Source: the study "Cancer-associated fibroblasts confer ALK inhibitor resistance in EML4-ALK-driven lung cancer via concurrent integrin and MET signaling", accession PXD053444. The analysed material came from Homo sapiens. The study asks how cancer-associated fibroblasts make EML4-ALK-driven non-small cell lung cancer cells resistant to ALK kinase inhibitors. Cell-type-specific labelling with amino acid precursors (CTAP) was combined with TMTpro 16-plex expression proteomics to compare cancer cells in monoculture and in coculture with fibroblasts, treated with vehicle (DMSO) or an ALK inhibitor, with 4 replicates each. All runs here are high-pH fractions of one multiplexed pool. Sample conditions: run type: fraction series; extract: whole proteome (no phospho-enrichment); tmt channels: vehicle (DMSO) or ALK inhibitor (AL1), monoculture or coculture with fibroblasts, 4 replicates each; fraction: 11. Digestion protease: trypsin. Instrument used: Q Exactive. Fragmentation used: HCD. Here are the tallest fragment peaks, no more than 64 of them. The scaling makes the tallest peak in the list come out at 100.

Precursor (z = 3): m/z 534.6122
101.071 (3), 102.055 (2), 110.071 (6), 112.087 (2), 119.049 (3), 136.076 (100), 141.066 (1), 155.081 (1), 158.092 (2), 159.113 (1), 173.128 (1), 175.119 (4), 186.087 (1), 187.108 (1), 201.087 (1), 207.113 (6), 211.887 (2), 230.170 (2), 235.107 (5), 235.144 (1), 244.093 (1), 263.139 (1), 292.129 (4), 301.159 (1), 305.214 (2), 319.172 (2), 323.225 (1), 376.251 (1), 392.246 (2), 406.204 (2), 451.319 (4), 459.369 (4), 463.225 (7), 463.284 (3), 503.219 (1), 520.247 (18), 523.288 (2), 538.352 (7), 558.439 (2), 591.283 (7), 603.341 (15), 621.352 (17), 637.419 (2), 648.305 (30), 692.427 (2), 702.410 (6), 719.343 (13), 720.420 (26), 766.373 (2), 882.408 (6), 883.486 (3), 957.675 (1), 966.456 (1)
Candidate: (+304.21)-SAASVYAGAGGSGSR
Assignment confidence: 99%
Alternative assignments: -
Mods: a TMTpro tag on the N-terminus | Calculated mass: 1600.8130 Da | Precursor error: +1.1 ppm | Intensity explained: 85% | Cleavages seen: 12 of 14 | Protein match: Keratin, type I cytoskeletal 18 (KRT18, P05783) | Protein's organism: Homo sapiens | Observed mass: 1600.815 Da | Stretches of unproven order: A3-S4, G13-S14
Interpreted peaks: Imm-Y 136.076, y8 648.305, b5 720.420, y6 520.247, b4 621.352, b4-H2O 603.341, y9 719.343, y7 591.283, y5 463.225, int. YA-CO 207.113, b5-H2O 702.410, y10 882.408, int. YA 235.107, int. YAG 292.129, y1 175.119, b2 463.284, b6 883.486, y4 406.204, Imm-R-NH3 112.087, y3 319.172, y1-NH3 158.092, a5 692.427, b1 392.246, intact tag 305.214, int. VY 263.139, int. VY-CO 235.144, y3-H2O 301.159, int. GAG 186.087, int. SV 187.108, int. SV-CO 159.113, y6-NH3 503.219